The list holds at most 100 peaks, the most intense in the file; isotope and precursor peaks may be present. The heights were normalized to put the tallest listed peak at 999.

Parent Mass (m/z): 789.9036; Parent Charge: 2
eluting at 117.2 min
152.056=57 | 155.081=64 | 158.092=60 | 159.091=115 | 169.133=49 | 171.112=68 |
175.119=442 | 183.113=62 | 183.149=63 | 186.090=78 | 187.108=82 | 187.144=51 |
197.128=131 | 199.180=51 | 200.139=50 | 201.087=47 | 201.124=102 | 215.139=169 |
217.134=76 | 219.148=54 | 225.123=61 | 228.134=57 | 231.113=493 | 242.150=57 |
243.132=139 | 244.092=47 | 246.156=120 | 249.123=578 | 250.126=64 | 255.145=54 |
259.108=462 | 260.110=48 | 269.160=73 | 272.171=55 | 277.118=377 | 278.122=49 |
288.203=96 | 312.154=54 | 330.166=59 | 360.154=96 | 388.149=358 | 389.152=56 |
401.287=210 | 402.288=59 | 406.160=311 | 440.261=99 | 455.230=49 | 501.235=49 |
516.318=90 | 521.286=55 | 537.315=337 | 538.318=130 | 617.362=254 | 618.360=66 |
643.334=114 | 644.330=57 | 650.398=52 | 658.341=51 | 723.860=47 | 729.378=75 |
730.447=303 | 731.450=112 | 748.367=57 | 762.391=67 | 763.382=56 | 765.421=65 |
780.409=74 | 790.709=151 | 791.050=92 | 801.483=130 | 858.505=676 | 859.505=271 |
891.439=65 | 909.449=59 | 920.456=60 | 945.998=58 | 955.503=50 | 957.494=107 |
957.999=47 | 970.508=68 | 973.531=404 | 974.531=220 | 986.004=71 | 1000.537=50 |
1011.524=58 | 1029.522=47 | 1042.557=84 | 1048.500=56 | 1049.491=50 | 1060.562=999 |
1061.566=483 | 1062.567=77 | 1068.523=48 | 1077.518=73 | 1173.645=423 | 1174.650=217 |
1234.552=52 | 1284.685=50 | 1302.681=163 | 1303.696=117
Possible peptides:
* EFELSDGALTDIIR (confidence 99%)
Formula: C69H111N17O25 | Precursor mass error: -0.7 ppm | Bonds covered: 12 of 13 | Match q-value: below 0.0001 | Protein's organism: Ruegeria pomeroyi | Observed mass: 1577.793 Da
Assigned peaks: 158.092 y(1)-NH3; 175.119 y(1); 183.113 internal-LS-H2O; 187.144 internal-LT-CO; 197.128 internal-LT-H2O; 201.124 internal-LS; 215.139 internal-LT; 225.123 internal-EL-H2O; 242.150 internal-GAL; 243.132 internal-EL; 244.092 internal-DGA; 249.123 a(2); 250.126 a(2) 13C; 259.108 b(2)-H2O; 260.110 b(2)-H2O 13C; 277.118 b(2); 278.122 b(2) 13C; 288.203 y(2); 312.154 internal-ELS-H2O; 330.166 internal-ELS; 388.149 b(3)-H2O; 389.152 b(3)-H2O 13C; 401.287 y(3); 402.288 y(3) 13C; 406.160 b(3); 501.235 b(4)-H2O; 516.318 y(4); 617.362 y(5); 618.360 y(5) 13C; 643.334 y(12)-NH3++; 730.447 y(6); 731.450 y(6) 13C; 801.483 y(7); 858.505 y(8); 859.505 y(8) 13C; 973.531 y(9); 974.531 y(9) 13C; 1042.557 y(10)-H2O; 1060.562 y(10); 1061.566 y(10) 13C; 1062.567 y(10) 13C2; 1173.645 y(11); 1174.650 y(11) 13C; 1284.685 y(12)-H2O; 1302.681 y(12)

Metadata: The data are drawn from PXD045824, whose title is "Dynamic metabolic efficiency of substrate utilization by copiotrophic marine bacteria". Species listed for the study: Alteromonas macleodii and Ruegeria pomeroyi DSS-3. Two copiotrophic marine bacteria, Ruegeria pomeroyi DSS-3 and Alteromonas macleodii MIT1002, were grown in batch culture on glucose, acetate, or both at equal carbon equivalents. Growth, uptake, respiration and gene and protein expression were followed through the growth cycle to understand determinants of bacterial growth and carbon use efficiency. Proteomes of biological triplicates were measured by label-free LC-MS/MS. Conditions of this sample: strain: DSS-3; material: cells; medium: glucose + acetate. Cleaved with trypsin. These spectra were measured on Orbitrap Fusion.